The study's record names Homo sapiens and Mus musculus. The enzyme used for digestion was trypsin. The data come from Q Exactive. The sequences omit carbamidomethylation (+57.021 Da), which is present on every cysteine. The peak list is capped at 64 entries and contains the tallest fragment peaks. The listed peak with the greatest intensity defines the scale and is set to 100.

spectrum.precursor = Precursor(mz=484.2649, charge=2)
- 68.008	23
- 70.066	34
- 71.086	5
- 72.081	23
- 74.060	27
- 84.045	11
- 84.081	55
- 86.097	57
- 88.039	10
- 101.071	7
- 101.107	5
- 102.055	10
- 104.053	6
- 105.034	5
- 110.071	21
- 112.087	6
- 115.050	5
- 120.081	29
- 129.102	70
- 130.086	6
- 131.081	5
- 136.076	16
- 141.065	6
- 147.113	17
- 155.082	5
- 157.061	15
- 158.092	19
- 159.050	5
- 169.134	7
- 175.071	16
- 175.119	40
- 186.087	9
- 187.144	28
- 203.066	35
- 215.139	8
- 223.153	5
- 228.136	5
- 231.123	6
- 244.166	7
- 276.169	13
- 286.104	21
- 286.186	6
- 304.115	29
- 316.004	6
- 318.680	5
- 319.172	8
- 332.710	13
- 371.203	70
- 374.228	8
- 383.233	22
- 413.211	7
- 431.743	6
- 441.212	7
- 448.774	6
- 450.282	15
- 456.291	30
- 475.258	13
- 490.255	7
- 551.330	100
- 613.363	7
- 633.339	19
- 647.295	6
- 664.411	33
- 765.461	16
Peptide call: SDTITFKR
P(correct): 99%
Mods: none
Molecular formula: C42H70N12O14
Precursor mass error: +1.9 ppm
Matched intensity: 55%
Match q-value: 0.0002
Source protein: Carnitine O-palmitoyltransferase 2, mitochondrial (CPT2, P23786)
Position in protein: 183-190
Protein's organism: Homo sapiens
Residues whose order the peaks leave open: S1-D2, F6-K7
Fragment matches: 175.119: y1, 450.282: y3, 551.330: y4, 276.169: y4++, 664.411: y5, 332.710: y5++, 765.461: y6, 383.233: y6++, 203.066: b2, 304.115: b3, 158.092: y1-NH3, 286.186: y2-NH3, 374.228: y6-H2O++, 431.743: y7-H2O++, 286.104: b3-H2O, 175.071: a2, 475.258: precursor-H2O++, 187.144: TI-CO internal, 215.139: TI internal, 74.060: T immonium, 84.081: K-NH3 immonium, 86.097: L/I immonium, 88.039: D immonium, 101.107: K immonium, 112.087: R-NH3 immonium, 120.081: F immonium